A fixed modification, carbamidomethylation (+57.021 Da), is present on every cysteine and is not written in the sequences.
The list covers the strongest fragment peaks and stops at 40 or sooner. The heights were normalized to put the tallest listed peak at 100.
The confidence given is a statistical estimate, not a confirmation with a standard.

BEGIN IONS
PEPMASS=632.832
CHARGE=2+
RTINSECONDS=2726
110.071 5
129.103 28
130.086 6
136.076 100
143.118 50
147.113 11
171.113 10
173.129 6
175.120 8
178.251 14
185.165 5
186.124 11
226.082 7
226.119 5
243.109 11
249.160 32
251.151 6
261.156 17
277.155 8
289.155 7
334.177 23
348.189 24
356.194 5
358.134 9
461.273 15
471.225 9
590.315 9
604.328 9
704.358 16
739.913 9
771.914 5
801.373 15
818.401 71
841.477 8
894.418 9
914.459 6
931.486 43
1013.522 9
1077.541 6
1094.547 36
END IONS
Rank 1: GIYLNNELSNK
ID confidence: 0.99
Intensity explained: 78%
Backbone bonds with an ion: 9 of 10
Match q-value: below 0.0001
Source protein: Spore protein YkvP/CgeB glycosyl transferase-like domain-containing protein (Moth_0759, Q2RKG2)
Taxon: Moorella thermoacetica
Neutral mass: 1263.649 Da
Order not shown by the fragments: G1-I2
Peaks accounted for: immonium Y = 136.08 | y7 = 818.40 | a2 = 143.12 | y8 = 931.49 | y9 = 1094.55 | IY-CO internal = 249.16 | y1-H2O = 129.10 | y3 = 348.19 | b3 = 334.18 | y2 = 261.16 | y6 = 704.36 | y4 = 461.27 | y7-NH3 = 801.37 | y1 = 147.11 | b2 = 171.11 | NNE internal = 358.13 | y5 = 590.32 | IY internal = 277.16 | y1-NH3 = 130.09 | y8-NH3 = 914.46

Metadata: This one is from Moorella thermoacetica ATCC 39073. Sample conditions: strain: ATCC 39073. For digestion, trypsin was used. Recorded with HCD fragmentation (instrument: Orbitrap Fusion Lumos).